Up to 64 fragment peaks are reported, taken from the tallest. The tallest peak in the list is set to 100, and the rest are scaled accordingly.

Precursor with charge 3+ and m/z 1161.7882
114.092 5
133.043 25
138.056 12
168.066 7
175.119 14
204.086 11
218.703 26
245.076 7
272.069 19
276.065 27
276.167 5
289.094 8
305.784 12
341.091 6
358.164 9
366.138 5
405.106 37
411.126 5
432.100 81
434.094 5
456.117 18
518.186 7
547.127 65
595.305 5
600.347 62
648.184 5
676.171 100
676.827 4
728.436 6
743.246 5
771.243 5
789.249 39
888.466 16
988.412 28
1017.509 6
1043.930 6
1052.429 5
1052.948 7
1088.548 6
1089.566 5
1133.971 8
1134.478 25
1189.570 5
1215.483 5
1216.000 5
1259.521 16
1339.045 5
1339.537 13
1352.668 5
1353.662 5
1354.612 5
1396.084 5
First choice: C[Carbamidomethyl]QC[Carbamidomethyl]DELC[Carbamidomethyl]SYYQ[Deamidated]SC[Carbamidomethyl]C[Carbamidomethyl]TDYTAEC[Carbamidomethyl]KPQVTR
Probability correct: 95%
Precursor mass error: +4.0 ppm; Bond coverage: 17 of 26; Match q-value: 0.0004; Protein match: Vitronectin (VTN, P04004); Taxon: Homo sapiens; Neutral mass: 3482.343 Da; Order not fixed by the main ion series: C1-Q2, C3-E5, S12-D16, P23-V25
Interpreted peaks:
mz,ion
133.043,a1+
175.119,y1+
245.076,int(DE)
272.069,b2-NH3+
276.065,int(C[Carbamidomethyl]D)
276.167,y2+
289.094,b2+
358.164,int(DEL)
405.106,int(C[Carbamidomethyl]DE)
432.100,b3-NH3+
547.127,b4-NH3+
595.305,y10++
600.347,y5+
676.171,b5-NH3+
676.827,y11++
728.436,y6+
789.249,b6-NH3+
888.466,y7+
988.412,y16++
1017.509,y8+
1043.930,y17-H2O++
1052.948,y17++
1088.548,y9+
1134.478,y18++
1216.000,y19++
1259.521,y20++
1339.537,y21++
1352.668,y11+
1353.662,y11+ isotope
1396.084,y22++

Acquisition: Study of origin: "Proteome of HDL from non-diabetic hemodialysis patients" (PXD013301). Biological source: Homo sapiens. Experimental condition: material: HDL from plasma; clinical group: hemodialysis, non-diabetic. The sample was digested using trypsin. Note that the instrument was Q Exactive.